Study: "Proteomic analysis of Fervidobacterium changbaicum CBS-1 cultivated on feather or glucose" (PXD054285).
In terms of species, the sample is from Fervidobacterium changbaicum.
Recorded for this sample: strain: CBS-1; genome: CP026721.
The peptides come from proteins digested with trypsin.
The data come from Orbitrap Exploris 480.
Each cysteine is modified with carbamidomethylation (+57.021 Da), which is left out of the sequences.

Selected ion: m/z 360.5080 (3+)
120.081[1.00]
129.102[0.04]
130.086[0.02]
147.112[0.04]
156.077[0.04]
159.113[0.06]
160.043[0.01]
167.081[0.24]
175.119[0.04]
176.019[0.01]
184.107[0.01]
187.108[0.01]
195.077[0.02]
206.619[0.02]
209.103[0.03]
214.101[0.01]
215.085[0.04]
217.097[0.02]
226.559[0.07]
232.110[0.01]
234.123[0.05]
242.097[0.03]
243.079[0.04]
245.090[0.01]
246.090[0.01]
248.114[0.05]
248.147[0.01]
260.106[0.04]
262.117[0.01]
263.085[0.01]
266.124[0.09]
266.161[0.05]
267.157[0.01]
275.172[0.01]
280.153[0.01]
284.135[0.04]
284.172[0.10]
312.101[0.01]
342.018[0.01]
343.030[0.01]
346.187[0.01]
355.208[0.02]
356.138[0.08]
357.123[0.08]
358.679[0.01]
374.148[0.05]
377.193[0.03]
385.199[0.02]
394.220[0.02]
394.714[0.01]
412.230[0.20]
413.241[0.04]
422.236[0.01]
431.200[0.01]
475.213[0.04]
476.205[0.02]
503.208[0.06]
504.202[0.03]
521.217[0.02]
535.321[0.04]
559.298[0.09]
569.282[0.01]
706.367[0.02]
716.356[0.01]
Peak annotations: y1 = 147.112, y2 = 284.172, y3 = 355.208, y4 = 412.230, y4²⁺ = 206.619, y5 = 559.298, y5²⁺ = 280.153, y6 = 706.367, b2 = 260.106, b3 = 374.148, b4 = 521.217, y1-H2O = 129.102, y1-NH3 = 130.086, y2-H2O = 266.161, y4-H2O = 394.220, b2-H2O = 242.097, b2-NH3 = 243.079, b3-H2O = 356.138, b3-NH3 = 357.123, b4-H2O = 503.208, a2 = 232.110, internal AH = 209.103, internal NF-CO = 234.123, internal MN = 246.090, internal NF = 262.117, internal GAH = 266.124, imm. F = 120.081
Peptide: QMNFFGAHK [99%]
PTMs: none
Chemical formula: C49H70N14O12S
Matched intensity: 68%
From protein: ABC transporter substrate-binding protein (CBS1_02645, A0ABX5QQT9)
Position in protein: 559-567
Organism: Fervidobacterium changbaicum